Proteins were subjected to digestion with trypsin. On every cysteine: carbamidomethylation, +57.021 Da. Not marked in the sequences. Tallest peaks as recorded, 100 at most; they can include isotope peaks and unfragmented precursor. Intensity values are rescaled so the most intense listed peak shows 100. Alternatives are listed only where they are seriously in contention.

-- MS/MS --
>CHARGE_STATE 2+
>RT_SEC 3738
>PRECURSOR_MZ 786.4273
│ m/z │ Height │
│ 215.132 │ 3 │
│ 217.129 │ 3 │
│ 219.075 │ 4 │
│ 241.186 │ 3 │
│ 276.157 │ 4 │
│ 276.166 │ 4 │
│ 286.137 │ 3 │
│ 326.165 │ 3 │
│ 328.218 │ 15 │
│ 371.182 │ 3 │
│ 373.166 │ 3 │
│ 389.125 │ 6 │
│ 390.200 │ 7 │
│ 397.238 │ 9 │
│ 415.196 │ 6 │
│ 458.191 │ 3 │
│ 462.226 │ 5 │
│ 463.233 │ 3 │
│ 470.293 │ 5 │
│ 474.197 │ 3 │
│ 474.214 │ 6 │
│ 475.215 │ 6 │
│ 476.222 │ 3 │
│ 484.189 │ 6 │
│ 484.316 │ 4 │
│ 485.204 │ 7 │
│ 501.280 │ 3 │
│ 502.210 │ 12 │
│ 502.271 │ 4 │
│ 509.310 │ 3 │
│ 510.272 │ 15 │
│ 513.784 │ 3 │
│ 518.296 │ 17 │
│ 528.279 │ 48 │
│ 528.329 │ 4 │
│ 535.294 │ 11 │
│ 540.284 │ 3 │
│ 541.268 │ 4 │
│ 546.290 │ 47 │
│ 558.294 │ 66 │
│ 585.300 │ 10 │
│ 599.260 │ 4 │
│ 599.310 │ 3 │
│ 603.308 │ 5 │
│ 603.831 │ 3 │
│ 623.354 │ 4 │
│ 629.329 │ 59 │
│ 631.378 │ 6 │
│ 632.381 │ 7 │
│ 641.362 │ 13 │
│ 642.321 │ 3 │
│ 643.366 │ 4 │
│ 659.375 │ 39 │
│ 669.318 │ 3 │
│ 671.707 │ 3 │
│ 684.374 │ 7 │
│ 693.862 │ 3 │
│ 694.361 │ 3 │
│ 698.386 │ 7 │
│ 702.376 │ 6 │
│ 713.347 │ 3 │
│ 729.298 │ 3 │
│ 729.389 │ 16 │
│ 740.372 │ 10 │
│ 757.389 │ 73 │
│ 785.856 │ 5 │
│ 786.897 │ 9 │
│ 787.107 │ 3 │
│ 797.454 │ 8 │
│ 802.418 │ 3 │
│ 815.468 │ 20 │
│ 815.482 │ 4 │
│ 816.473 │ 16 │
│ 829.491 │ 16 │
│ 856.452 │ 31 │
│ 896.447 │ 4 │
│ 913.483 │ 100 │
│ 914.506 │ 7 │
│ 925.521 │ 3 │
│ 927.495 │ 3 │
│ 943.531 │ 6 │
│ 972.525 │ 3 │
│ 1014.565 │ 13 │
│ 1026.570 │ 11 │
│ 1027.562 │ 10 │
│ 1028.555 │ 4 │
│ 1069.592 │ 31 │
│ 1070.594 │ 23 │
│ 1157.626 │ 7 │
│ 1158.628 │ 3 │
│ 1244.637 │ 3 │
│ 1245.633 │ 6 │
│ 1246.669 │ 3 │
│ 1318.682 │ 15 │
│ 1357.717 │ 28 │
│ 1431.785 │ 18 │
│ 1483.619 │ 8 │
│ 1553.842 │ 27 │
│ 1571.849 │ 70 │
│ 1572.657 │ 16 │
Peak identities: 913.48 y9+, 757.39 y7+, 1571.85 precursor+, 558.29 y5+, 629.33 y6+, 528.28 b5-H2O+, 546.29 b5+, 659.38 b6+, 856.45 y8+, 1357.72 y13+, 815.47 b8+, 518.30 a5+, 816.47 b8+ isotope, 328.22 b3+, 1014.57 b10+, 641.36 b6-H2O+, 1026.57 y10+, 740.37 y7-NH3+, 397.24 b4-H2O+, 797.45 b8-H2O+, 390.20 y3+, 698.39 b7-H2O+, 1157.63 y11+, 631.38 a6+, 943.53 b9+, 896.45 y9-NH3+, 541.27 y5-NH3+, 276.17 y2+, 513.78 y10++, 1158.63 y11+ isotope, 540.28 y5-H2O+, 925.52 b9-H2O+, 1244.64 y12+
Top hit: TLLSMIGVQAPANTR (prob. 99%)
Chemical formula: C67H118N20O21S; Monoisotopic mass: 1570.8501 Da; Precursor error: -6.4 ppm; Intensity explained: 63%; Bond coverage: 11 of 14; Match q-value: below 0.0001; Observed mass: 1570.840 Da; Order not fixed by the main ion series: T1-L2, P11-A12, T14-R15